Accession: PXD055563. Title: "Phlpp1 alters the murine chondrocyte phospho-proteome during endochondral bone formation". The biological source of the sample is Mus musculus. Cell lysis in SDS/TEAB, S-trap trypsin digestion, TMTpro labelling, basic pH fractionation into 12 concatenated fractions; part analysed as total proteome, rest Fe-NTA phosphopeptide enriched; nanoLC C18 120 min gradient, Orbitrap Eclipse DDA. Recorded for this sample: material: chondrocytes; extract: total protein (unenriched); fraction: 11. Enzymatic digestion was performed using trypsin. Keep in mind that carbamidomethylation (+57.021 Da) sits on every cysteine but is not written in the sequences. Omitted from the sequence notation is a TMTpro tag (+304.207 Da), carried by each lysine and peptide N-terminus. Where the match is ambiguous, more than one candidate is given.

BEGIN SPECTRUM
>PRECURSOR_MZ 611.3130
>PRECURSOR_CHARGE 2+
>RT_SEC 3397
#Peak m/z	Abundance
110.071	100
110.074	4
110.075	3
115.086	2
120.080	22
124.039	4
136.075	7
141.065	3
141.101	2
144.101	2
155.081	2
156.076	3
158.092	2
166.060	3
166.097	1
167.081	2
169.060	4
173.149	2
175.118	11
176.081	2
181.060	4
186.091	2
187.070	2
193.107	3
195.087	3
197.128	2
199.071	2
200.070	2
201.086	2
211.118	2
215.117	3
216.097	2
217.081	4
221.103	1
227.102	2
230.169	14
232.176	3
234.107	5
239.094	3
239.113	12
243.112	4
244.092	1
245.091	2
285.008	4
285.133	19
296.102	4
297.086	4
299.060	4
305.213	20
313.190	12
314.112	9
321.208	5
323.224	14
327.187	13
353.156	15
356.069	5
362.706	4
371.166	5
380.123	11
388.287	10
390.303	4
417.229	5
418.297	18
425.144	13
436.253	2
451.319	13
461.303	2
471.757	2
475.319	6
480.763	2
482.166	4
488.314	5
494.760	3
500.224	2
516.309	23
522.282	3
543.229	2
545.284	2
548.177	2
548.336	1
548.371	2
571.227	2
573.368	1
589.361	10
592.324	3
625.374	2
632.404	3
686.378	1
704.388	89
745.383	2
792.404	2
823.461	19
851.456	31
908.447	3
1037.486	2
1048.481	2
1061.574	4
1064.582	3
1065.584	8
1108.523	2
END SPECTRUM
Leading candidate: LGNDFHTN
P(correct): 99%
Not ruled out: -
Matched intensity: 54%; Backbone bonds with an ion: 7 of 7; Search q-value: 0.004; From protein: Small ribosomal subunit protein eS17 (Rps17, P63276); Species: Mus musculus; Neutral mass: 1220.611 Da; Termini: one end was not made by the enzyme
Ions assigned:
110.071,imm(H)
120.080,imm(F)
211.118,int(HT-CO)
216.097,y2-H2O
217.081,y2-NH3
221.103,int(HT-H2O)
234.107,y2
239.113,int(HT)
285.133,int(FH)
305.213,tag ion
353.156,y3-H2O
371.166,y3
390.303,a1
418.297,b1
475.319,b2
494.760,b6^2+
500.224,y4-H2O
545.284,b7^2+
589.361,b3
686.378,b4-H2O
704.388,b4
823.461,a5
851.456,b5